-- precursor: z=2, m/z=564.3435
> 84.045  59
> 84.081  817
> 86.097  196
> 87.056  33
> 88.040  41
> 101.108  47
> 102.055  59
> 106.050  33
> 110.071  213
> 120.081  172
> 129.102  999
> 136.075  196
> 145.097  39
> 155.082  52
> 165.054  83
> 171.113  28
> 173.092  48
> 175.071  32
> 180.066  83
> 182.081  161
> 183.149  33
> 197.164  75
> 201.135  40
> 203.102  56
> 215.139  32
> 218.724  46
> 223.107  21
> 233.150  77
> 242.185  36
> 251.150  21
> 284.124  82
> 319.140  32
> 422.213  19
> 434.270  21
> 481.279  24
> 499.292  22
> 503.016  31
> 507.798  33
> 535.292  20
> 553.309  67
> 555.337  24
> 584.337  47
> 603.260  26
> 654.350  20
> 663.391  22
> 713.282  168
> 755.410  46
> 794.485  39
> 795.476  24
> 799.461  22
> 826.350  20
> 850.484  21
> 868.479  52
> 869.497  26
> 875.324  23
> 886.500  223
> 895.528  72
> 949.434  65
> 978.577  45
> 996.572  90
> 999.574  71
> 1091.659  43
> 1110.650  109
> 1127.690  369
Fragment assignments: 233.150 is y2 | 584.337 is y5 | 799.461 is y7 | 886.500 is y8 | 999.574 is y9 | 242.185 is b2 | 794.485 is b7 | 895.528 is b8 | 996.572 is b9 | 215.139 is y2-18 | 868.479 is y8-18 | 663.391 is b6-18 | 978.577 is b9-18 | 101.108 is a1 | 555.337 is precursor-18(2+) | 84.081 is imm. K-17 | 86.097 is imm. L/I | 110.071 is imm. H
Ranked matches:
  KISSKHLTTL (99%)
PTMs: none
Theoretical neutral mass: 1126.6710 Da
Matched intensity: 36%
Backbone bonds with an ion: 7 of 9
Taxon: Homo sapiens
Measured neutral mass: 1126.672 Da
Order not shown by the fragments: S4-K5, H6-L7

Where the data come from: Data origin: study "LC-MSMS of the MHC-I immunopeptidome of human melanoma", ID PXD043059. The biological material was derived from Homo sapiens. Experimental condition: extract: MHC class I immunoprecipitated peptides. Data were acquired on peptides that had not been treated with a protease. The instrument was orbitrap.